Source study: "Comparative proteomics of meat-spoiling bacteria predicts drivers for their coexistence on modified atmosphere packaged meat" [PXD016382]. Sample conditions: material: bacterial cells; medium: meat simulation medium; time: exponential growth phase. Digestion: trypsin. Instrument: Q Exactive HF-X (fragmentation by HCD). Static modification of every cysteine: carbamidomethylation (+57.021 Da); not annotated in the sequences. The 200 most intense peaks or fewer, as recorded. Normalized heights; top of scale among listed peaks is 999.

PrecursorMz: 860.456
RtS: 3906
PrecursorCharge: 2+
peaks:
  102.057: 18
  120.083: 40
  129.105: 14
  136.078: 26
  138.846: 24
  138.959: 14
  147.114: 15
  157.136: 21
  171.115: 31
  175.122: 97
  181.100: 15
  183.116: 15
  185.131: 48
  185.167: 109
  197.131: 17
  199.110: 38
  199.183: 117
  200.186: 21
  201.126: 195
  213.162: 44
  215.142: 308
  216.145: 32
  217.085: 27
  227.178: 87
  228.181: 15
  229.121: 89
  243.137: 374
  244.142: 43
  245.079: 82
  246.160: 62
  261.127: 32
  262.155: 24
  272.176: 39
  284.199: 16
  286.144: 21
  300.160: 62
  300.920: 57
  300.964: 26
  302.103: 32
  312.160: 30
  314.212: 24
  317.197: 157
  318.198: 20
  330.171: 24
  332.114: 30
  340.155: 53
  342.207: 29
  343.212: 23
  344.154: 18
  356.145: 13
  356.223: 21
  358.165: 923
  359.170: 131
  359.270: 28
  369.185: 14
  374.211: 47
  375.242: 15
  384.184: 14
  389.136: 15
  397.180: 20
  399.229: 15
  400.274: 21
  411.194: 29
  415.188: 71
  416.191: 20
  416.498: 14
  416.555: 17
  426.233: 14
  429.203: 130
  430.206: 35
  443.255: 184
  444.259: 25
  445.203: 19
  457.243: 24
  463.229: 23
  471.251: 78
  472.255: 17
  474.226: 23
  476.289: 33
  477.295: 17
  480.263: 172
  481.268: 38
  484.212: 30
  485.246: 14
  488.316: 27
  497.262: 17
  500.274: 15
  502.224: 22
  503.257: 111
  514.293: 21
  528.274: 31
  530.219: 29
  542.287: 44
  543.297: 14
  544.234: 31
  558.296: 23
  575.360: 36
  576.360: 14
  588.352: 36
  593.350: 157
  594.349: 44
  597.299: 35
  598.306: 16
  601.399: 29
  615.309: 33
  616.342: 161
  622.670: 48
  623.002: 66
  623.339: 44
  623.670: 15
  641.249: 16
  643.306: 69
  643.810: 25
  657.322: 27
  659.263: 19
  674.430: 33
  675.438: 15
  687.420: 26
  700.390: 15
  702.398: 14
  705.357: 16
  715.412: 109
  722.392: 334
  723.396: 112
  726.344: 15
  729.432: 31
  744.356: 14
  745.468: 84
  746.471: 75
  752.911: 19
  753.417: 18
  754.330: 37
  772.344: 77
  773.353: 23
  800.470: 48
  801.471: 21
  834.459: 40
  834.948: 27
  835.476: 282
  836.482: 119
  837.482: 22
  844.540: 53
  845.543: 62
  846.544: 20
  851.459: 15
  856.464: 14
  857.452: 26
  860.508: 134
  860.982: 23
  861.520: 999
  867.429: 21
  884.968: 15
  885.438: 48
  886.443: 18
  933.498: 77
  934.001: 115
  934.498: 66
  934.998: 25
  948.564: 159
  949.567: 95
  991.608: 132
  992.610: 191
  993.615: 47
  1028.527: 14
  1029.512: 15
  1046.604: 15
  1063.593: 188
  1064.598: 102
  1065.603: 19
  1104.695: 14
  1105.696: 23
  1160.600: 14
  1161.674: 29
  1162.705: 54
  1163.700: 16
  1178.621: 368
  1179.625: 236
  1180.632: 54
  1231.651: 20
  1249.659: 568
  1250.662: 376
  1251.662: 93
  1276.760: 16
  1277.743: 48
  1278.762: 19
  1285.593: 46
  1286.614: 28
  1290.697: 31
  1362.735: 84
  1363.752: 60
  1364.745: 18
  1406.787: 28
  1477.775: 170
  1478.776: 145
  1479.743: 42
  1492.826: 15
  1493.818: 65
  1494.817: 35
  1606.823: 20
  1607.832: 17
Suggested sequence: IEDIADDLIELYAAR, very strong
Mods: none
Molecular formula: C76H122N18O27
Matched intensity: 56%
Bonds covered: 14 of 14
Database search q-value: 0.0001
Measured neutral mass: 1718.897 Da
Annotated peaks: E immonium (102.057); Y immonium (136.078); internal-IA-CO (157.136); y1 (175.122); internal-IA (185.131); internal-DI-CO (201.126); a2 (215.142); a2 iso1 (216.145); internal-ED-CO (217.085); internal-DI (229.121); b2 (243.137); b2 iso1 (244.142); internal-ED (245.079); y2 (246.160); internal-DIA (300.160); internal-ADD (302.103); y3 (317.197); y3 iso1 (318.198); a3 (330.171); b3-H2O (340.155); internal-DLI (342.207); internal-LIE (356.223); b3 (358.165); b3 iso1 (359.170); internal-DIAD (415.188); internal-DIAD iso1 (416.191); internal-EDIA (429.203); internal-EDIA iso1 (430.206); b4 (471.251); b4 iso1 (472.255); y4 (480.263); y4 iso1 (481.268); a5 (514.293); b5 (542.287); y5 (593.350); y5 iso1 (594.349); b6 (657.322); y6 (722.392); y6 iso1 (723.396); b7-H2O (754.330); b7 (772.344); b7 iso1 (773.353); y7 (835.476); y7 iso1 (836.482); y7 iso2 (837.482); b8-H2O (867.429); b8 (885.438); b8 iso1 (886.443); y8 (948.564); y8 iso1 (949.567); y9 (1063.593); y9 iso1 (1064.598); y9 iso2 (1065.603); y10-H2O (1160.600); y10 (1178.621); y10 iso1 (1179.625); y10 iso2 (1180.632); y11-H2O (1231.651); y11 (1249.659); y11 iso1 (1250.662); y11 iso2 (1251.662); y12 (1362.735); y13 (1477.775); y13 iso1 (1478.776); y14 (1606.823); y14 iso1 (1607.832)
Probably co-isolated: LLSEDGIFVAVVTISR/2 at m/z 860.00, with b2 (227.178); y2 (262.155); b3 (314.212); y3 (375.242); b4 (443.255); y4 (476.289); y5 (575.360); b6 (615.309); y6 (674.430); y7 (745.468); y8 (844.540); y9 (991.608); y10 (1104.695); y14 (1492.826)